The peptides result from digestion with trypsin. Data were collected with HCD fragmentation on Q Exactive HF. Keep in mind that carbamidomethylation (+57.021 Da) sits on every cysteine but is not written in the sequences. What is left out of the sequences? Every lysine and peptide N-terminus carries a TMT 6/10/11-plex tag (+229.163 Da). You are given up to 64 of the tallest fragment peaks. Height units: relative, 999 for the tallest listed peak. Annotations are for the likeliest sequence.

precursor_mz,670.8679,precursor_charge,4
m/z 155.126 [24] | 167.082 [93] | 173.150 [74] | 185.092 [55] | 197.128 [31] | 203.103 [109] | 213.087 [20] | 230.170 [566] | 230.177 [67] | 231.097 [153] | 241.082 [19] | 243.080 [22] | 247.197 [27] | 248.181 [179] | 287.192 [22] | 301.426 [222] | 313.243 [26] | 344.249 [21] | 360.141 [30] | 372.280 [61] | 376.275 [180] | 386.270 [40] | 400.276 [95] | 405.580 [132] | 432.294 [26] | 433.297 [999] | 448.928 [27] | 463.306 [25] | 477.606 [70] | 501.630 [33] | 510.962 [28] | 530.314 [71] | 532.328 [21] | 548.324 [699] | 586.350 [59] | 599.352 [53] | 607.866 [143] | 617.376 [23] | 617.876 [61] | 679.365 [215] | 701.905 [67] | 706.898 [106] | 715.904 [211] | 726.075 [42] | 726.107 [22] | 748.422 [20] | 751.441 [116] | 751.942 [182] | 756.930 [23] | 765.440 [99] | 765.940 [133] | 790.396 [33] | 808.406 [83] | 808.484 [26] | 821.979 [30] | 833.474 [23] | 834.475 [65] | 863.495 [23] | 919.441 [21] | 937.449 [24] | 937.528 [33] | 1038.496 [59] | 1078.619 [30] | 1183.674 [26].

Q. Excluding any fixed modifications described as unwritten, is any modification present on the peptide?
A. Yes. Reportable: deamidation on N16.

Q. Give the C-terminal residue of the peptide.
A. K (lysine).

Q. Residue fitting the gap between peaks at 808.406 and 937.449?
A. A gap of 129.043 fits glutamate (E), residue mass 129.043.

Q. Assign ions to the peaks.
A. [(376.28, "y1 +K"), (433.30, "y2 +G"), (548.32, "y3 +N(deam)"), (679.37, "y4 +M"), (808.41, "y5 +E"), (937.45, "y6 +E"), (1038.50, "y7 +T"), (386.27, "b1 +R"), (586.35, "b3 +AE"), (607.87, "b7++"), (405.58, "b7+++"), (715.90, "b9++ +ES"), (477.61, "b9+++"), (765.44, "b10++ +V"), (821.98, "b11++ +I"), (530.31, "y3-H2O"), (790.40, "y5-H2O"), (919.44, "y6-H2O"), (599.35, "b7-NH3++"), (706.90, "b9-H2O++"), (756.93, "b10-NH3++"), (863.50, "b12-H2O++"), (203.10, "int. TE-CO"), (213.09, "int. TE-H2O"), (231.10, "int. TE"), (360.14, "int. TEE"), (230.17, "intact tag"), (765.94, "b10++ isotope")]

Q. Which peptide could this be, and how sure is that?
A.
1. RAEVGKDESVITEEMN(deam)GK [near certain, 99%]

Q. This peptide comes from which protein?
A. Band 4.1-like protein 2 (Epb41l2, O70318), residues 678 to 695.

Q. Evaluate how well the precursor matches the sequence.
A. Theoretical m/z = 670.8662, thus error = +2.5 ppm.

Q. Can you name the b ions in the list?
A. b1, b3, b7, b9, b10 and b11.

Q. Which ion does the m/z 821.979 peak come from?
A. You are looking at b11++ at m/z 821.979, which corresponds to the first 11 residues (RAEVGKDESVI), charge 2+.